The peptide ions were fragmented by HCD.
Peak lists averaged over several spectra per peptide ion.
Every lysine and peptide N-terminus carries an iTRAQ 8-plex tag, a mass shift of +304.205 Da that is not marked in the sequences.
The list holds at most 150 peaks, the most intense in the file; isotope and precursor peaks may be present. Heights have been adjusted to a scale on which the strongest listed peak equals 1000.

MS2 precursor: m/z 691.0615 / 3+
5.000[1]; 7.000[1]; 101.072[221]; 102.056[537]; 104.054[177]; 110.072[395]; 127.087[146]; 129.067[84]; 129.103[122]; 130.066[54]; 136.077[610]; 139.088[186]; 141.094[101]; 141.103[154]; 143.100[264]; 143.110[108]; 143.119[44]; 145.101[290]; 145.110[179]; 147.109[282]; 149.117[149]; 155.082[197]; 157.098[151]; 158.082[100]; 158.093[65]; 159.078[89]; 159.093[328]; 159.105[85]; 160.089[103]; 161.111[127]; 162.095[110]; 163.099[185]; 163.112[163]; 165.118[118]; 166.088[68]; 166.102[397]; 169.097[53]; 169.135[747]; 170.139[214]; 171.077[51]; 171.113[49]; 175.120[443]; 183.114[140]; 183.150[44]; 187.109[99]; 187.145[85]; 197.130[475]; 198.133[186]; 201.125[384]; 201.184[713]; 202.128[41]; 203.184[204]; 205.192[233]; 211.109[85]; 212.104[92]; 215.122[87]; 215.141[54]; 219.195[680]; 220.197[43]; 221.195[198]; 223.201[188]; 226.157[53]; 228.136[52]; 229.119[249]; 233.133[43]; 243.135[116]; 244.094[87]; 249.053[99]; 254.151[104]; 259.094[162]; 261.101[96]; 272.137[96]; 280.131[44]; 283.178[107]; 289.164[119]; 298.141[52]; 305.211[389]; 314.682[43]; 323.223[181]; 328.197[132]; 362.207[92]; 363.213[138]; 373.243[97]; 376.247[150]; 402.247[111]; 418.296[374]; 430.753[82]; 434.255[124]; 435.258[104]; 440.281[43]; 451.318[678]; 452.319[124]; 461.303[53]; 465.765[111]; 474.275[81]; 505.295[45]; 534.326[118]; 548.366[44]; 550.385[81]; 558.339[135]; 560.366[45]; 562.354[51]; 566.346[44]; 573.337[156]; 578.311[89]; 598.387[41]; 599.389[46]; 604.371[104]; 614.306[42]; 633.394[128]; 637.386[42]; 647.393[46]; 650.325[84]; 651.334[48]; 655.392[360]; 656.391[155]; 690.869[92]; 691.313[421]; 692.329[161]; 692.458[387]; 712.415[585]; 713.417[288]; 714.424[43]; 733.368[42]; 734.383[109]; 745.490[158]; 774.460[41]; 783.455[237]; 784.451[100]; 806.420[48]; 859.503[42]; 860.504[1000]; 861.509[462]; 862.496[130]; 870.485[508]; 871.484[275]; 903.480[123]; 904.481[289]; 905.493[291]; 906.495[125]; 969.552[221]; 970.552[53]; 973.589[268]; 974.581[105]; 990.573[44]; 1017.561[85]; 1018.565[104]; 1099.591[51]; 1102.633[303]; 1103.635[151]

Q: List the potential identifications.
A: IDVLDIEVSAGPGVINR [99%]

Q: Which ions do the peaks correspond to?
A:
102.056 Imm-E
158.093 y1-NH3
175.120 y1
212.104 int. GPG
254.151 int. PGV
272.137 y2-NH3
289.164 y2
305.211 tag ion
328.197 y6 2+
402.247 y3
418.296 b1
558.339 y5
655.392 y6
656.391 y6 isotope
712.415 y7
713.417 y7 isotope
714.424 y7 2nd isotope
745.490 b4
783.455 y8
784.451 y8 isotope
860.504 b5
861.509 b5 isotope
870.485 y9
871.484 y9 isotope
969.552 y10
970.552 y10 isotope
973.589 b6
974.581 b6 isotope
1102.633 b7
1103.635 b7 isotope

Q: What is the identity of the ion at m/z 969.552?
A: At m/z 969.552 the ion is y10, which denotes the last 10 residues (VSAGPGVINR), charge 1+.